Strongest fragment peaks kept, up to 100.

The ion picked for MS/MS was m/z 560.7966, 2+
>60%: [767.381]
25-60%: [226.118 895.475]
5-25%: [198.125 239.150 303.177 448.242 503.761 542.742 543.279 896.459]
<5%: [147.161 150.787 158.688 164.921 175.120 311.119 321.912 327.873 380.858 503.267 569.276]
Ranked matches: {"PQKPTHEQR": "99%"}
Mods: none
Chemical formula: C47H77N17O15
Calculated monoisotopic mass: 1119.5785 Da
Mass error: +0.1 ppm
Intensity explained: 81%
Protein match: Insulin receptor substrate 4 (IRS4, O14654)
Protein positions: 905-913
Ion assignments:
| m/z | ion |
|---|---|
| 767.381 | y6 |
| 226.118 | b2 |
| 895.475 | y7 |
| 448.242 | y7^2+ |
| 303.177 | y2 |
| 503.761 | y8-17^2+ |
| 198.125 | a2 |
| 569.276 | y4 |
| 503.267 | y8-18^2+ |
| 175.120 | y1 |

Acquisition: Source species: Homo sapiens. Conditions of this sample: strain: HEK293T; material: virus-like particles; genotype: GAG-FADD bait. The digestion used trypsin. Fragmentation by HCD.